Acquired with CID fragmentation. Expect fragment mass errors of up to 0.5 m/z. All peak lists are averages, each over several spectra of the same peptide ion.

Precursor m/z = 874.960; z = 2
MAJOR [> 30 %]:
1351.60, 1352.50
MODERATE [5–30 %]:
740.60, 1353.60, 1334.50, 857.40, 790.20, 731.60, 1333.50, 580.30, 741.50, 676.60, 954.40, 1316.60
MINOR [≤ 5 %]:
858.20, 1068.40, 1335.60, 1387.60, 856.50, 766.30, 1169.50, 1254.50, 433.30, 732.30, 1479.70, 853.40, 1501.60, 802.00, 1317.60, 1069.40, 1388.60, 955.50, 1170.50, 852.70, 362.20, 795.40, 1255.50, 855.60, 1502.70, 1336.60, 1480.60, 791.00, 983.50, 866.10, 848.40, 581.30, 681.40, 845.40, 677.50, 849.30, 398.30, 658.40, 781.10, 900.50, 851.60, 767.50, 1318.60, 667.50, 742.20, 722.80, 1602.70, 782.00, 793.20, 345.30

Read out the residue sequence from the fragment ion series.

The precursor has m/z 874.960 and charge 2+, which gives a neutral mass of 1747.905 Da.

With water plus a proton (19.018) as the starting point, the y ladder from the C-terminus reads:
y ion 362.20: +343.18 = a stretch that the mass alone does not identify
y ion 433.30: +71.10 = A
y ion 580.30: +147.00 = F
y ion 766.30: +186.00 = W
y ion 954.40: +188.10 = tentatively G + M, or S + T, order unknown
y ion 1068.40: +114.00 = N
y ion 1254.50: +186.10 = W
y ion 1351.60: +97.10 = P
y ion 1479.70: +128.10 = K/Q
From the last y ion to the whole peptide (MH+): 269.21 = tentatively L/I + R, order unknown

b ions in order from the N-terminus, measured from a proton (1.007):
b ion 795.40: +794.39 = a stretch that the mass alone does not identify
b ion 983.50: +188.10 = tentatively G + M, or S + T, order unknown
b ion 1169.50: +186.00 = W
b ion 1316.60: +147.10 = F
b ion 1387.60: +71.00 = A
b ion 1501.60: +114.00 = N
b ion 1602.70: +101.10 = T
Taking water and the last b ion from MH+ leaves 128.20 = K/Q

These steps get as far as <gap 269.21>(K/Q)PWN<gap 188.10>WFANT(K/Q), leaving the gaps open.

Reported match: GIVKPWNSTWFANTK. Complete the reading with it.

269.21 = GIV (calculated 269.174)
188.10 = ST (calculated 188.080)
Whole peptide: calculated 1747.905 Da, measured 1747.905.

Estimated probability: 99%
Peak assignments: 362.20 is y3, 433.30 is y4, 580.30 is y5, 581.30 is y5 M+1, 740.60 is y12^2, 766.30 is y6, 790.20 is y13^2, 795.40 is b7, 954.40 is y8, 983.50 is b9, 1068.40 is y9, 1069.40 is y9 M+1, 1169.50 is b10, 1170.50 is b10 M+1, 1254.50 is y10, 1255.50 is y10 M+1, 1316.60 is b11, 1317.60 is b11 M+1, 1333.50 is y11-H2O, 1334.50 is y11-NH3, 1335.60 is y11-NH3 M+1, 1351.60 is y11, 1352.50 is y11 M+1, 1387.60 is b12, 1388.60 is b12 M+1, 1479.70 is y12, 1480.60 is y12 M+1, 1501.60 is b13, 1502.70 is b13 M+1, 1602.70 is b14